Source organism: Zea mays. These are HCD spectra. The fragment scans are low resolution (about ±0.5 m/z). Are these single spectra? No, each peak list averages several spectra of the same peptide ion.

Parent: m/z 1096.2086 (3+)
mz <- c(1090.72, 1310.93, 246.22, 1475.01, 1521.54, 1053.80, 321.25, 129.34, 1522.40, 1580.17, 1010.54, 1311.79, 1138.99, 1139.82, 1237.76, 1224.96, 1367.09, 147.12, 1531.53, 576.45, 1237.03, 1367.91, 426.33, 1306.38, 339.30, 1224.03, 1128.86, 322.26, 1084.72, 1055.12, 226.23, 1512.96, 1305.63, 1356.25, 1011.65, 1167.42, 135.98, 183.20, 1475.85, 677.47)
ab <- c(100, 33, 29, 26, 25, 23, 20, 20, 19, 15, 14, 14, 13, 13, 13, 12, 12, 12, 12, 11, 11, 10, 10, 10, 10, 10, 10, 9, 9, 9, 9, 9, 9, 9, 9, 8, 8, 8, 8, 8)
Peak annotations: 135.98 = Imm-Y, 147.12 = y(1), 226.23 = b(2), 246.22 = y(2), 321.25 = b(3)-H2O, 339.30 = b(3), 426.33 = b(4), 576.45 = y(6), 677.47 = y(7), 1010.54 = y(10), 1011.65 = y(10) M+1, 1053.80 = y(30)+++, 1055.12 = y(21)++, 1128.86 = y(22)++, 1138.99 = b(21)++, 1224.03 = b(23)++, 1237.03 = y(24)++, 1305.63 = b(24)++, 1356.25 = b(25)++, 1367.09 = y(26)++, 1475.01 = y(28)++, 1521.54 = b(29)++, 1531.53 = y(29)++, 1580.17 = y(30)++
What it could be:
1) KPLSQ[Deamidated]IFSEFTGGTRPVEGEDGLYTGTGDVK, 0.99
Mods: deamidation on Q5; Calculated monoisotopic mass: 3285.6041 Da; Residues whose order the peaks leave open: I6-F7, S8-E9, T11-D21, G22-L23, G26-D29